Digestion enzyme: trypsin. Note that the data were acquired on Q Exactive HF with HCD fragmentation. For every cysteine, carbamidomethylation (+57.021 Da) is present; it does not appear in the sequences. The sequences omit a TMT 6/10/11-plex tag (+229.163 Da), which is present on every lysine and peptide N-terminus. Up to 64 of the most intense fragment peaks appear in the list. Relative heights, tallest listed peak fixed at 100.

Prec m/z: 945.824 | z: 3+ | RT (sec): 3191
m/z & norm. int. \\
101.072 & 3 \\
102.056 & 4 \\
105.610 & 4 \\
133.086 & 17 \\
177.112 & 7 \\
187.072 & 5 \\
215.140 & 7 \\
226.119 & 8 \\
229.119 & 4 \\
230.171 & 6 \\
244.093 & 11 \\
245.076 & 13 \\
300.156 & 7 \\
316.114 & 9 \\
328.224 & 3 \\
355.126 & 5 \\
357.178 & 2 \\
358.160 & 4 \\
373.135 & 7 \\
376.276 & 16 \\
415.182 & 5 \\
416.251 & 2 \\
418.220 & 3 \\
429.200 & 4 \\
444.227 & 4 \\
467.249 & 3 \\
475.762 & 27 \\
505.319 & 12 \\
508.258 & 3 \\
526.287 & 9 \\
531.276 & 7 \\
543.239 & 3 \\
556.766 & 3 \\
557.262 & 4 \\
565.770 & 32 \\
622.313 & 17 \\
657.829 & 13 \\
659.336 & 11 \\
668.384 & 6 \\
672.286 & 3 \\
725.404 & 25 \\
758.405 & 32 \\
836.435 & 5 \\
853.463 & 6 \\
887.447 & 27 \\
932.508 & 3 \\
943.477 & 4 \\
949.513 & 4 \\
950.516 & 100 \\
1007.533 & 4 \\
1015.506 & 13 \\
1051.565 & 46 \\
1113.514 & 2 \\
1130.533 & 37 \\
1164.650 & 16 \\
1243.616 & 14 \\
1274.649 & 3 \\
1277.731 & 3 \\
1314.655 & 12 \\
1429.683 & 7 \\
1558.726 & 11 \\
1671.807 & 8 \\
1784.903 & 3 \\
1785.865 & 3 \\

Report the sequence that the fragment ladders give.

The precursor, m/z 945.824 with charge state 3+, has neutral mass 2834.450 Da.

y-ion series, C-terminus onward, starting at 19.018 (water plus a proton):
y1 376.276: +357.258 = K(+229.16)
y2 505.319: +129.043 = E
y3 668.384: +163.065 = Y
y4 725.404: +57.020 = G
y5 853.463: +128.059 = Q
y6 950.516: +97.053 = P
y7 1051.565: +101.049 = T
y8 1164.650: +113.085 = L/I
y9 1277.731: +113.081 = L/I
From: last y ion; to: whole peptide (MH+); difference: 1557.73 = an unread stretch

b-ion ladder, read starting at the N-terminus, from a single proton (1.007):
b1 416.251: +415.244 = W with the terminal +229.16
b2 531.276: +115.025 = D
b3 659.336: +128.060 = Q
b4 758.405: +99.069 = V
b5 887.447: +129.042 = E
b6 1015.506: +128.059 = Q
b7 1130.533: +115.027 = D
b8 1243.616: +113.083 = L/I
b9 1314.655: +71.039 = A
b10 1429.683: +115.028 = D
b11 1558.726: +129.043 = E
b12 1671.807: +113.081 = L/I
b13 1784.903: +113.096 = L/I

Match = WDQVEQDLADELITPQGYEK, mass (calc.) = 2834.438 Da. Note that the steps do not separate L from I.

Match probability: 0.99
Fragment ions: imm Q at 101.072; imm E at 102.056; int(AD) at 187.072; int(IT) at 215.140; int(PQ) at 226.119; int(VE) at 229.119; cleaved tag at 230.171; int(DQ) at 244.093; int(DE) at 245.076; int(DLA) at 300.156; int(ADE) at 316.114; int(LIT) at 328.224; int(EQD-H2O) at 355.126; int(QVE) at 357.178; int(DEL) at 358.160; int(EQD) at 373.135; y1+ at 376.276; int(DLAD) at 415.182; b1+ at 416.251; int(LADE) at 429.200; y6-NH3++ at 467.249; y6++ at 475.762; y2+ at 505.319; y7++ at 526.287; b2+ at 531.276; b3+ at 659.336; y3+ at 668.384; y4+ at 725.404; b4+ at 758.405; y5-NH3+ at 836.435; y5+ at 853.463; b5+ at 887.447; y6-H2O+ at 932.508; y6+ at 950.516; b6+ at 1015.506; y7+ at 1051.565; b7-NH3+ at 1113.514; b7+ at 1130.533; y8+ at 1164.650; b8+ at 1243.616; y9+ at 1277.731; b9+ at 1314.655; b10+ at 1429.683; b11+ at 1558.726; b12+ at 1671.807; b13+ at 1784.903